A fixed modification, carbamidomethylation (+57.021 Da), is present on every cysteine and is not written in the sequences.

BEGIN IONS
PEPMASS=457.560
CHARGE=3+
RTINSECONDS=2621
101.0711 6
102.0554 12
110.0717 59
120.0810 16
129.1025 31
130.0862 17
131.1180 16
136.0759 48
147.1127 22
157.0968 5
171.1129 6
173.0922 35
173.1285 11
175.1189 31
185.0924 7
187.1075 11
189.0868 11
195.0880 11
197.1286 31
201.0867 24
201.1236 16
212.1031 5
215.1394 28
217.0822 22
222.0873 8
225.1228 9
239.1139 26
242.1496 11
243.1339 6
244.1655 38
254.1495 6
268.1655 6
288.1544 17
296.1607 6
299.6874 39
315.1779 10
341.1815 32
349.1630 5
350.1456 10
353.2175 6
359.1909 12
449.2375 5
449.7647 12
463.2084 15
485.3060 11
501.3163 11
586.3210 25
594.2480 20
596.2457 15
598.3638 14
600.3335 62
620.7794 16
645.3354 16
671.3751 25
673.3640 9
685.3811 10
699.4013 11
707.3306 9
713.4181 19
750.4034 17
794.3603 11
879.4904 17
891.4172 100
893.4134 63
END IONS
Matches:
  LQTHPSIMQCR	0.99
Explained intensity: 23% | Bonds covered: 7 of 10 | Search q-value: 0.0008 | From protein: GH13165p (Rsph4a, Q9W1D3) | Position in protein: 239-249 | Precursor neutral mass: 1369.658 Da
Ions assigned: y1 175.1189, y3 463.2084, y4 594.2480, y5 707.3306, y6 794.3603, y7 891.4172, b2 242.1496, y10-NH3++ 620.7794, b2-NH3 225.1228, imm Q 101.0711, imm H 110.0717

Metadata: Sampled organism(s): Drosophila melanogaster. Protease: trypsin. Instrument: Q Exactive.